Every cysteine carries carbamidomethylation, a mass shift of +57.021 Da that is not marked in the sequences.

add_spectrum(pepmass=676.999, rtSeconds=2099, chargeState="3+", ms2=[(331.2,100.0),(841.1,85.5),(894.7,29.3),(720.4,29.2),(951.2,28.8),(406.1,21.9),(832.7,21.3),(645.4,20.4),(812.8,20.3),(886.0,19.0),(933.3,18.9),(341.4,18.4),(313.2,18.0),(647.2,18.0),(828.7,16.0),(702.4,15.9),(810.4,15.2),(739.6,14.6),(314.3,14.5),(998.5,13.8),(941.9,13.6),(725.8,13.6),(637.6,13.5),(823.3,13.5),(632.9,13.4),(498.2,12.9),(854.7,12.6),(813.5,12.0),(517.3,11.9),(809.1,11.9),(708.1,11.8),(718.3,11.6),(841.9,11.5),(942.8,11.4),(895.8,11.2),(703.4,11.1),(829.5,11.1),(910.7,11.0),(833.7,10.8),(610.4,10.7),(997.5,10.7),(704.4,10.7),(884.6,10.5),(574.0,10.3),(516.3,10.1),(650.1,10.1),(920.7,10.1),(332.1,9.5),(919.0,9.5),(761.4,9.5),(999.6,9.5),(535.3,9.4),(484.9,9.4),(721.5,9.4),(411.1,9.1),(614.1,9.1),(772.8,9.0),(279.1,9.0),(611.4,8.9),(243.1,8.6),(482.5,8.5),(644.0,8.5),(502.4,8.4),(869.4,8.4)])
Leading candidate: KIVKETEGM[Oxidation]NYWQGW[Oxidation]K
Chance of being right: 70%
Runners-up: something else, probability 30%
Neutral mass: 2027.975 Da
What each peak is: 331.2 y2-H2O; 341.4 b3; 517.3 b9^2+ or y4-NH3; 574.0 b10^2+; 702.4 y5-H2O; 720.4 y5; 721.5 y5 M+1; 812.8 b13^2+; 828.7 b7; 841.1 b14^2+; 894.7 y14^2+; 951.2 y15^2+; 997.5 y7

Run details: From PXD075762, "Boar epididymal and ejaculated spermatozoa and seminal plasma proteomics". Taxon: Sus scrofa domesticus. The proteins underwent trypsin digestion. The instrument was LTQ Orbitrap Velos, and the fragmentation method was CID. Fragment masses are of low resolution, good to about 0.5 m/z.